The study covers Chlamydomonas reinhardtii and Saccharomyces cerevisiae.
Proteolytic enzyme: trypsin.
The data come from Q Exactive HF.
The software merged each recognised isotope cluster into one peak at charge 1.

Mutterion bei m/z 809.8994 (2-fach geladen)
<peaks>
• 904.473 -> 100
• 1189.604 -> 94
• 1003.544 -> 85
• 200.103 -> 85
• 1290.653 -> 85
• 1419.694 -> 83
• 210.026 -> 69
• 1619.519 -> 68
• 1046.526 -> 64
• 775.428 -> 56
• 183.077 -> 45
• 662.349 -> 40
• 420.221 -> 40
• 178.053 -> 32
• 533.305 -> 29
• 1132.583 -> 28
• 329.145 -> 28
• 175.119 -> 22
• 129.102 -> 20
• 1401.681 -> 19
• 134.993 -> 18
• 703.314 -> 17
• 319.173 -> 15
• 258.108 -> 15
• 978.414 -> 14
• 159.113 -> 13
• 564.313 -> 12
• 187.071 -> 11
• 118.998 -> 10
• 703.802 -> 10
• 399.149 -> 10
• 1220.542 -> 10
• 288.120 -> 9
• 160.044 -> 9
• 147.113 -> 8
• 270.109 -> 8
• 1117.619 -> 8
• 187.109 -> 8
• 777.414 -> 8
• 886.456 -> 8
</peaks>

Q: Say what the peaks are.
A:
904.473  y8+
1189.604  y11+
1003.544  y9+
200.103  b2+
1290.653  y12+
1419.694  y13+
775.428  y7+
183.077  b2-NH3+
662.349  y6+
420.221  y4+
533.305  y5+
1132.583  y10+
329.145  b3+
175.119  y1+
1401.681  y13-H2O+
319.173  y3+
258.108  int(QE)
187.071  int(GE)
288.120  int(ETG)
270.109  int(ETG-H2O)
886.456  y8-H2O+

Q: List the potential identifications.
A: AQETGEVELEITGSR (secure)

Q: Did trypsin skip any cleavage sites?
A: Missed cleavages: none.

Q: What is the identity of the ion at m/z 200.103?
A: You are looking at b2+ at m/z 200.103, which corresponds to the first 2 residues (AQ), charge 1+.

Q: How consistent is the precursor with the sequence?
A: The deviation from the calculated m/z of 809.8996 is -0.2 ppm.

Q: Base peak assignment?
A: Ion y8+ is the peak at m/z 904.473: the last 8 residues (ELEITGSR), charge 1+.